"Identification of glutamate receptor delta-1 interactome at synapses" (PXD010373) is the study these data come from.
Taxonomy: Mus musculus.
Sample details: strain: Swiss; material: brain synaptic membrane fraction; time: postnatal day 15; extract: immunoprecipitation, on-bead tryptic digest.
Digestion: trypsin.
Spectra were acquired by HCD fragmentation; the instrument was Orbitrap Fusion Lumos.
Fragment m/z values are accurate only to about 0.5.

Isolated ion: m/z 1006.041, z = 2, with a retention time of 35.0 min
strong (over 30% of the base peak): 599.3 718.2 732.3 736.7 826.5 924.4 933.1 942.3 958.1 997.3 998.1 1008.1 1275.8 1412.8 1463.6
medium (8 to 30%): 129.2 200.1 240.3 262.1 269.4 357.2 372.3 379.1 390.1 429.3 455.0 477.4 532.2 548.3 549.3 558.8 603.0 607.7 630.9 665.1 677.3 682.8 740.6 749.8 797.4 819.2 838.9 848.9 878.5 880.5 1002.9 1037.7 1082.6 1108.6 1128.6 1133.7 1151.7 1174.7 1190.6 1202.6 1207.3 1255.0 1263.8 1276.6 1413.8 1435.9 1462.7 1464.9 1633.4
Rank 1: KELEVHTEALIAEASKDK
Assignment confidence: 99%
PTMs: none; Molecular formula: C87H147N23O31; Calculated mass: 2010.0633 Da; Intensity explained: 38%; Bond coverage: 11 of 17; From protein: Serine/threonine-protein kinase MRCK alpha (Cdc42bpa, Q3UU96); Organism: Mus musculus; Observed mass: 2010.067 Da
Ions assigned: 262.1 -> y2, 390.1 -> y3, 477.4 -> y4, 548.3 -> y5, 677.3 -> y6, 1174.7 -> y11, 1275.8 -> y12, 1412.8 -> y13, 942.3 -> y17 2+, 599.3 -> b5, 1037.7 -> b9, 1263.8 -> b11, 1463.6 -> b13, 732.3 -> b13 2+, 129.2 -> y1-H2O, 240.3 -> b2-H2O, 933.1 -> b17 2+ or y17-H2O 2+, 997.3 -> precursor-H2O 2+, 1413.8 -> y13 13C